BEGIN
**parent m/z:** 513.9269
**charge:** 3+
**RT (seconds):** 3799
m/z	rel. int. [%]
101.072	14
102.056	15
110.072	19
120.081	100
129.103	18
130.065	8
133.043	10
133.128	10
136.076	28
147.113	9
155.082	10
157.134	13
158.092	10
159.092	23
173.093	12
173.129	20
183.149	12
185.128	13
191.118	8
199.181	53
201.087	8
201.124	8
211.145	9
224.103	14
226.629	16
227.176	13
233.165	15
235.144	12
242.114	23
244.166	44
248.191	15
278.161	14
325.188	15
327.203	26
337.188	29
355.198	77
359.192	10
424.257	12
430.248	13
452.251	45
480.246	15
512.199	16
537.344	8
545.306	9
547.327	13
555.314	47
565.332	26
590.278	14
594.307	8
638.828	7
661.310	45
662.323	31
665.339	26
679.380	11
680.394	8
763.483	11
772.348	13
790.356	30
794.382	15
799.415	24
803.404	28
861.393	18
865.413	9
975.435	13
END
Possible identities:
1) PGSLPLNAEAC(+57.02)WPK (confidence 99%)
Modifications: carbamidomethylation on C11
Precursor error: +2.4 ppm
Intensity explained: 45%
Bond coverage: 12 of 13
Observed mass: 1538.759 Da
Order taken from the database: P1-G2
Annotated peaks:
| m/z | ion |
|---|---|
| 147.113 | y1 |
| 244.166 | y2 |
| 430.248 | y3 |
| 590.278 | y4 |
| 661.310 | y5 |
| 790.356 | y6 |
| 861.393 | y7 |
| 975.435 | y8 |
| 155.082 | b2 |
| 242.114 | b3 |
| 355.198 | b4 |
| 452.251 | b5 |
| 565.332 | b6 |
| 679.380 | b7 |
| 129.103 | y1-H2O |
| 772.348 | y6-H2O |
| 224.103 | b3-H2O |
| 337.188 | b4-H2O |
| 547.327 | b6-H2O |
| 327.203 | a4 |
| 424.257 | a5 |
| 537.344 | a6 |
| 325.188 | int PLN |
| 102.056 | imm(E) |
| 133.043 | imm(C(cam)) |
| 159.092 | imm(W) |

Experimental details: The specimen is from Homo sapiens. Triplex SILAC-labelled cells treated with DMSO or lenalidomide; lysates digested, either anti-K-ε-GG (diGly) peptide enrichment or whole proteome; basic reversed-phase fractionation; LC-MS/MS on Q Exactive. The sample: extract: whole proteome; method: triplex SILAC (light/medium/heavy), basic reversed-phase fractionation, Q Exactive; silac mix: light DMSO, medium lenalidomide 1 uM, heavy lenalidomide 10 uM; fraction: 11. The digest was prepared with trypsin. Frag. method: HCD.